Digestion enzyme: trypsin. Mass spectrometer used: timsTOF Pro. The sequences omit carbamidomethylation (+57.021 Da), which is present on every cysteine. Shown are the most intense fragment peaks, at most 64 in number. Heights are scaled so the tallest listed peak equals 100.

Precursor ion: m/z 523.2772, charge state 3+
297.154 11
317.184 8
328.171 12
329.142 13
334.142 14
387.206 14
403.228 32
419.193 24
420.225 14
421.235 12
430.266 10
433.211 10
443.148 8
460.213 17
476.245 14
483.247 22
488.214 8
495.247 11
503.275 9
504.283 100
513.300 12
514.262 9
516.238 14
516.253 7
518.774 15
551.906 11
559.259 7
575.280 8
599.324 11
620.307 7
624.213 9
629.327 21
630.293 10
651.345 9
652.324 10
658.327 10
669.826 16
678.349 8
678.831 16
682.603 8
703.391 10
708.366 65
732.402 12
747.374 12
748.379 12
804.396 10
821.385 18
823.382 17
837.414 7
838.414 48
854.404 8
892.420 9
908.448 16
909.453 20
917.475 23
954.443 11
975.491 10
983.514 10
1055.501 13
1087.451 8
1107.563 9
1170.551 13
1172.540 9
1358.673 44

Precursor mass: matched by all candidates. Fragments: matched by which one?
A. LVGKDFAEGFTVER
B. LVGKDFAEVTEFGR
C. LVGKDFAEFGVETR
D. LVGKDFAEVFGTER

Option A, LVGKDFAEGFTVER.

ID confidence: confident, 99%
What each peak is: y3 = 403.228; y4 = 504.283; y5 = 651.345; y6 = 708.366; y7 = 837.414; y8 = 908.448; y9 = 1055.501; y10 = 1170.551; b5 = 513.300; b9 = 917.475; y12-NH3++ = 669.826; int DFA = 334.142